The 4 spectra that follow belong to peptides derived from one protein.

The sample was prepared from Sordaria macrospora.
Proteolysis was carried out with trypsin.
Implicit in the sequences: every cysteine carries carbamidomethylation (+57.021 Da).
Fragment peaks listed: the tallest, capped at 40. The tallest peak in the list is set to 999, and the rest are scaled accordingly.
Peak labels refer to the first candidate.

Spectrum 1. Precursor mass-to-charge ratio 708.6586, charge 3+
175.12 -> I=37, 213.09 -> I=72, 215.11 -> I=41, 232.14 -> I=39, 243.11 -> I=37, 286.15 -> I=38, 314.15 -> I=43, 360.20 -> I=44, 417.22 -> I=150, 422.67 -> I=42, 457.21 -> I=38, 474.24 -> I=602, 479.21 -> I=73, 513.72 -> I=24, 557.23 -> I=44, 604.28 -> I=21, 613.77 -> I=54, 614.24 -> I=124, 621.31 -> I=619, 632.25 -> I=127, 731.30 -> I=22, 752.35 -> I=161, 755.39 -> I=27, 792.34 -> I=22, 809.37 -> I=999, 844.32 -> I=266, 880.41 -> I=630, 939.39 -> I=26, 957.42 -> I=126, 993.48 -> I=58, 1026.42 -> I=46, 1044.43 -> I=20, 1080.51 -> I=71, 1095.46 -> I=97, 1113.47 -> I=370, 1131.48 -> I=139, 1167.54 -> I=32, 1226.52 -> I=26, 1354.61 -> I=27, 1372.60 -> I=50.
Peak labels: 175.12 is y1 +R, 232.14 is y2 +G, 360.20 is y4 +GA, 417.22 is y5 +G, 474.24 is y6 +G, 621.31 is y7 +F, 752.35 is y8 +M, 809.37 is y9 +G, 880.41 is y10 +A, 993.48 is y11 +L, 1080.51 is y12 +S, 243.11 is b4, 314.15 is b5 +A, 632.25 is b9, 844.32 is b11 +PD, 957.42 is b12 +L, 1044.43 is b13 +S, 1131.48 is b14 +S, 1372.60 is b17 +LAG, 215.11 is y2-17, 286.15 is y3-17, 457.21 is y6-17, 604.28 is y7-17, 792.34 is y9-17, 614.24 is b9-18, 939.39 is b12-18, 1026.42 is b13-18, 1113.47 is b14-18, 1354.61 is b17-18, 213.09 is internal PD
Assignment: GAGGAGGGM[Oxidation]PDLSSLAGMFGGGAGR
Reliability: 99%

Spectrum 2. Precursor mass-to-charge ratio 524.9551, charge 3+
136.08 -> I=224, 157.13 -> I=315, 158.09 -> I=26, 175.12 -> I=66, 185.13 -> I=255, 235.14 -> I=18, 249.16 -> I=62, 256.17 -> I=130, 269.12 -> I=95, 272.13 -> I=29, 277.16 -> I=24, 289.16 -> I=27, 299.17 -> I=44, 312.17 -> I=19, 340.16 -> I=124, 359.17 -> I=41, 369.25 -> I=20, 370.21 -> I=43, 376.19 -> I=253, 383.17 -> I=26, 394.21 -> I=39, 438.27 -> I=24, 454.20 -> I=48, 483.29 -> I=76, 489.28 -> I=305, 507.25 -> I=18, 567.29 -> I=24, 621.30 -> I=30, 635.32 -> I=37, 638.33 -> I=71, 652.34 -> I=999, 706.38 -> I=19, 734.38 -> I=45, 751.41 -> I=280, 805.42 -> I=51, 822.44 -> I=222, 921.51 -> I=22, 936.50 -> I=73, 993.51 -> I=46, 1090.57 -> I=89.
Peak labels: 175.12 is y1 +R, 289.16 is y2 +N, 376.19 is y3 +S, 489.28 is y4 +L, 652.34 is y5 +Y, 936.50 is y8 +NAV, 993.51 is y9 +G, 1090.57 is y10 +P, 185.13 is b2 +AL, 256.17 is b3 +A, 369.25 is b4 +L, 483.29 is b5 +N, 751.41 is b8 +PGN, 822.44 is b9 +A, 921.51 is b10 +V, 158.09 is y1-17, 272.13 is y2-17, 359.17 is y3-17, 635.32 is y5-17, 734.38 is b8-17, 805.42 is b9-17, 157.13 is a2, 249.16 is internal YL-28, 269.12 is internal NPG, 277.16 is internal YL, 299.17 is internal ALN, 340.16 is internal PGNA, 383.17 is internal NPGN, 136.08 is imm(Y)
Assignment: ALALNPGNAVYLSNR
Reliability: 99%

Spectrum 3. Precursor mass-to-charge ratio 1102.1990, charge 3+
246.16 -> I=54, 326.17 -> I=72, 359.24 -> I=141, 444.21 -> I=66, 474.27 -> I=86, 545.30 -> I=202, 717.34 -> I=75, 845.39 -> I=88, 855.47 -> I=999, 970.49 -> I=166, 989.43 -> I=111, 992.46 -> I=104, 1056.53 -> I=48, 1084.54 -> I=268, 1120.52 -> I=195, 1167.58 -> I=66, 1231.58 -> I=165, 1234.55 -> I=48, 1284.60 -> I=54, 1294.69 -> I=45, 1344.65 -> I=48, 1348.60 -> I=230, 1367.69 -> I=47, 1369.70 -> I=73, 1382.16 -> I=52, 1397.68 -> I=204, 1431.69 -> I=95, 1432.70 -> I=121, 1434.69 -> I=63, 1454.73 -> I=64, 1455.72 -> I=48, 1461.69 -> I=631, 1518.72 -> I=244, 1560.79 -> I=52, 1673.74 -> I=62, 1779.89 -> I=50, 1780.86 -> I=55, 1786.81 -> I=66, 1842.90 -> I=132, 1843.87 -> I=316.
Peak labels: 246.16 is y2 +AR, 359.24 is y3 +L, 474.27 is y4 +D, 545.30 is y5 +A, 855.47 is y8 +PNV, 970.49 is y9 +D, 1084.54 is y10 +N, 1231.58 is y11 +M[Oxidation], 1344.65 is y12 +L, 1431.69 is y13 +S, 1518.72 is y14 +S, 1843.87 is y17 +PDI, 717.34 is b6, 845.39 is b7 +Q, 992.46 is b8 +F, 1120.52 is b9 +Q, 1234.55 is b11 +GG, 1348.60 is b13 +GG, 1461.69 is b14 +L, 1167.58 is y11-64, 1367.69 is y13-64, 1779.89 is y17-64, 1056.53 is b9-64, 1284.60 is b13-64, 1397.68 is b14-64, 326.17 is internal LPD, 1432.70 is y13 M+1
Assignment: LRDM[Oxidation]ANQFQGGGGLPDISSLM[Oxidation]NDPNVADLAR
Reliability: 99%

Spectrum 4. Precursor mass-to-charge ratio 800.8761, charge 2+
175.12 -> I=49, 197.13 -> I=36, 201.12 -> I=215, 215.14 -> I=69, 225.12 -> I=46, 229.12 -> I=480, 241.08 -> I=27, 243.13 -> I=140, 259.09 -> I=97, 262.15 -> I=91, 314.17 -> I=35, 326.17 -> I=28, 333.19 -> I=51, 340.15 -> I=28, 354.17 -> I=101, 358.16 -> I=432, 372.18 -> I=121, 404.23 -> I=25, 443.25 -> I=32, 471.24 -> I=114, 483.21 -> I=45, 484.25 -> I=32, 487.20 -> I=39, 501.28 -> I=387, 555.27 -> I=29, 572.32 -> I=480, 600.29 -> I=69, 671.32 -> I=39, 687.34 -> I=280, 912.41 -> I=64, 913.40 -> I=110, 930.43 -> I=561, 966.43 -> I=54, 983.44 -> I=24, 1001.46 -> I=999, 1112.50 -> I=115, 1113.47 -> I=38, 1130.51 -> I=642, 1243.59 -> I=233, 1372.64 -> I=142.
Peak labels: 175.12 is y1 +R, 262.15 is y2 +S, 333.19 is y3 +A, 404.23 is y4 +A, 501.28 is y5 +P, 572.32 is y6 +A, 687.34 is y7 +D, 930.43 is y9 +QD, 1001.46 is y10 +A, 1130.51 is y11 +E, 1243.59 is y12 +L, 1372.64 is y13 +E, 229.12 is b2 +VE, 358.16 is b3 +E, 471.24 is b4 +L, 600.29 is b5 +E, 671.32 is b6 +A, 484.25 is y5-17, 912.41 is y9-18, 913.40 is y9-17, 1112.50 is y11-18, 1113.47 is y11-17, 340.15 is b3-18, 201.12 is a2, 443.25 is a4, 215.14 is internal EL-28, 225.12 is internal EL-18, 241.08 is internal EE-18, 243.13 is internal EL, 259.09 is internal EE, 314.17 is internal LEA, 354.17 is internal EEL-18, 372.18 is internal EEL
Assignment: VEELEAQDDAPAASR
Reliability: 99%

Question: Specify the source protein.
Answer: SGTA homodimerisation domain-containing protein (SMACR_03770, A0A8S8ZHQ7).

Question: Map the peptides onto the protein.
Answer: ALALNPGNAVYLSNR (177-191), VEELEAQDDAPAASR (268-282), GAGGAGGGMPDLSSLAGMFGGGAGR (283-307), LRDMANQFQGGGGLPDISSLMNDPNVADLAR (355-385).

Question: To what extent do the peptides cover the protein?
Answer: 86 of 410 residues, which is 21%.